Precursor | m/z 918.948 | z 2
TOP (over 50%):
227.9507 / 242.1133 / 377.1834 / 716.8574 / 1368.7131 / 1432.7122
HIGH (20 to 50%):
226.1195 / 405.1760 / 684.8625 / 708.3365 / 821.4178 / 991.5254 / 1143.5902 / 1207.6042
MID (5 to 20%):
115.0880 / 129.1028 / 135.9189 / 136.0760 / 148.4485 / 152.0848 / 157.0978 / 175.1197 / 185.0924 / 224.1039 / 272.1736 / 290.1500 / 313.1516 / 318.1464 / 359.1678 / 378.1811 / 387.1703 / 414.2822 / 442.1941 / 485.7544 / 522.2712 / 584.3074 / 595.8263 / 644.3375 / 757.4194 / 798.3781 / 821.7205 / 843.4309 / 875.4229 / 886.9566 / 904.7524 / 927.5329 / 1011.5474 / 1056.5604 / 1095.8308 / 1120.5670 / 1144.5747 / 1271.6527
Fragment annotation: {"y1 +R": 175.1197, "y4 +SM[+15.9949]I": 522.2712, "y6 +GE": 708.3365, "y7 +L": 821.4178, "y9 +GL": 991.5254, "y10 +E": 1120.5670, "y11 +S": 1207.6042, "y13 +PQ": 1432.7122, "y13²⁺": 716.8574, "y16²⁺ +PGY": 875.4229, "b2 +SP": 185.0924, "b3 +G": 242.1133, "b4 +Y": 405.1760, "y6-CH4SO": 644.3375, "y7-CH4SO": 757.4194, "y9-CH4SO": 927.5329, "y12-CH4SO": 1271.6527, "y13-CH4SO": 1368.7131, "y13-CH4SO²⁺": 684.8625, "y16-CH4SO²⁺": 843.4309, "b3-H2O": 224.1039, "b4-H2O": 387.1703, "a2": 157.0978, "a4": 377.1834, "internal PQ": 226.1195, "internal PQS": 313.1516, "internal PGY": 318.1464, "internal PQSE": 442.1941, "immonium Y": 136.0760}
ID: SPGYPQSEGLLGESM[+15.9949]IR, probability 99%
Theoretical neutral mass: 1835.8724 Da | Cleavages seen: 11 of 16

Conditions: Organisms in this study: Mus musculus and Heterocephalus glaber. Sample conditions: extract: in-gel tryptic digest. Protease for the digest: trypsin. The instrument was Orbitrap Exploris 480, and the fragmentation method was HCD.